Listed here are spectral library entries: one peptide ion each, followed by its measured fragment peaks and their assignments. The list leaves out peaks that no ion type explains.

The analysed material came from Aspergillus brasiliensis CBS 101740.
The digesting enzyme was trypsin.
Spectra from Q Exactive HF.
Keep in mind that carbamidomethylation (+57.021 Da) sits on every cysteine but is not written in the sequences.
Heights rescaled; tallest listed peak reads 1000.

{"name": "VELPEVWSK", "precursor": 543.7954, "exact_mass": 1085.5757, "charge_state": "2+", "ions": [[84.081,198,"immonium K-NH3"],[86.097,789,"immonium L/I"],[102.055,66,"immonium E"],[129.102,434,"y1-H2O"],[130.086,89,"y1-NH3"],[147.113,103,"y1"],[159.092,84,"immonium W"],[199.108,72,"internal PE-CO"],[201.123,629,"a2"],[211.144,68,"internal LP"],[227.103,123,"internal PE"],[229.118,1000,"b2"],[234.145,92,"y2"],[326.170,191,"internal PEV"],[373.196,237,"y6++"],[420.223,206,"y3"],[512.252,77,"internal PEVW"],[519.294,113,"y4"],[648.331,81,"y5"],[745.388,428,"y6"],[858.470,130,"y7"]]}
Chance of being right: 99%

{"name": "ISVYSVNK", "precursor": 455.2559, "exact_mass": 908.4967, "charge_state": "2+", "ions": [[72.081,367,"immonium V"],[84.081,137,"immonium K-NH3"],[86.097,1000,"immonium L/I"],[129.102,225,"y1-H2O"],[136.075,120,"immonium Y"],[147.113,101,"y1"],[159.113,49,"internal SV-CO"],[173.128,200,"a2"],[183.113,64,"b2-H2O"],[187.107,88,"internal SV"],[201.123,91,"b2"],[261.155,178,"y2"],[332.158,48,"internal SVY-H2O"],[350.169,49,"internal SVY"],[447.256,147,"y4"],[610.316,145,"y5"],[709.380,80,"y6"],[796.417,110,"y7"]]}
Chance of being right: 99%